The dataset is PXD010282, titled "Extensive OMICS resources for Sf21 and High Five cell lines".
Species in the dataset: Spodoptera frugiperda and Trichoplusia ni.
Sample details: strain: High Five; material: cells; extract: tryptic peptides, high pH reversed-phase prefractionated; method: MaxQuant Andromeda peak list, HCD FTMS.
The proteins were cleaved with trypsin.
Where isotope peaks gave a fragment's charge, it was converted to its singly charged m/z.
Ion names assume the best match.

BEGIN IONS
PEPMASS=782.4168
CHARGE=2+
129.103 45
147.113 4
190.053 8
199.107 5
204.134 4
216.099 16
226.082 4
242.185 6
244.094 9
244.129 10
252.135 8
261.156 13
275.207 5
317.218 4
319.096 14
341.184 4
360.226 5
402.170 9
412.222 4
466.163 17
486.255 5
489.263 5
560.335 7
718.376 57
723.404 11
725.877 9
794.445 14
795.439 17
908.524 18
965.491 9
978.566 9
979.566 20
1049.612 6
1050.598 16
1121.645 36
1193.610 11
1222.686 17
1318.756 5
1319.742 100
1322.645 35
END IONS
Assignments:
147.113,y1
261.156,y2
360.226,y3
489.263,y4
965.491,y8
1193.610,y10
1322.645,y11
725.877,y12 2+
242.185,b2
486.255,b4
129.103,y1-H2O
244.129,y2-NH3
Best match: IKEDLAEYLEVNK [0.99]
Modified residues: none
Chemical formula: C70H114N16O24
Explained intensity: 26%
Protein's organism: Trichoplusia ni